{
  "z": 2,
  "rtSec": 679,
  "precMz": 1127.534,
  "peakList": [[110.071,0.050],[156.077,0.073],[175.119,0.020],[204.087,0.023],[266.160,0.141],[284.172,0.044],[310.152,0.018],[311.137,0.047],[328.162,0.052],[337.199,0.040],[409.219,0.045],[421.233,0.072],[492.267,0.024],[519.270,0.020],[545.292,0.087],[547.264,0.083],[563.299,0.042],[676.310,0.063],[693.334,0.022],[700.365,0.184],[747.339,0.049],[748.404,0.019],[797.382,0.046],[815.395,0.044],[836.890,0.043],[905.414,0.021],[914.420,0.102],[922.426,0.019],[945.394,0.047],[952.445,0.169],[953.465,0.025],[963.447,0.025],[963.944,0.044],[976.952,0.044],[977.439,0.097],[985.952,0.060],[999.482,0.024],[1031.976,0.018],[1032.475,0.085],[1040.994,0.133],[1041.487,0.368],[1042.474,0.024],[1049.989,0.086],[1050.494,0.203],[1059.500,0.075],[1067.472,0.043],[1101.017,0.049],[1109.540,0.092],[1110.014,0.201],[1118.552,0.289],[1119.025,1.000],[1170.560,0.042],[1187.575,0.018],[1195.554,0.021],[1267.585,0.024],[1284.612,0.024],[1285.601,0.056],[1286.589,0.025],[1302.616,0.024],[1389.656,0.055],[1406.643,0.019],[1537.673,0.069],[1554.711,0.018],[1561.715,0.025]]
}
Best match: QQAVHEATGHKDHDHAAHKH
Assignment confidence: 0.99
Calculated mass: 2253.0536 Da | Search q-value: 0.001 | Precursor neutral mass: 2253.053 Da | Order not fixed by the main ion series: H5-E6, A7-T8
Peak labels: 110.07 is imm H | 156.08 is y1 | 266.16 is y2-H2O | 284.17 is y2 | 310.15 is b3-H2O | 311.14 is b3-NH3 | 328.16 is b3 | 337.20 is int(AHK) | 409.22 is b4-H2O | 421.23 is y3 | 492.27 is y4 | 547.26 is b5-NH3 | 563.30 is y5 | 676.31 is b6-NH3 | 693.33 is b6 | 700.37 is y6 | 747.34 is b7-NH3 | 797.38 is y7-H2O | 815.40 is y7 | 836.89 is y15-H2O^2 | 905.41 is b9-NH3 | 914.42 is y16^2 | 922.43 is b9 | 952.45 is y8 | 963.94 is y17^2 | 976.95 is b18-H2O^2 | 977.44 is b18-NH3^2 | 985.95 is b18^2 | 999.48 is y18^2 | 1040.99 is b19-H2O^2 | 1041.49 is b10-H2O | 1042.47 is b10-NH3 | 1049.99 is b19^2 | 1050.49 is b19^2 iso1 | 1059.50 is b10 | 1067.47 is y9 | 1119.03 is p-NH3^2 | 1170.56 is b11-NH3 | 1187.58 is b11 | 1195.55 is y10 | 1284.61 is b12-H2O | 1285.60 is b12-NH3 | 1302.62 is b12 | 1389.66 is y12 | 1537.67 is b14-NH3 | 1554.71 is b14 | 1561.72 is y14

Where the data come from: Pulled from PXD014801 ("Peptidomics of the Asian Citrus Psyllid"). The material is from Diaphorina citri. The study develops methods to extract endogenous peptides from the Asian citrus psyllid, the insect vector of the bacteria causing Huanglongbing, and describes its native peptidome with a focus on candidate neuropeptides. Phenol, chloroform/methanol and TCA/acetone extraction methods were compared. The peptides went into the measurement without being digested by a protease. MS used: Orbitrap Fusion Lumos.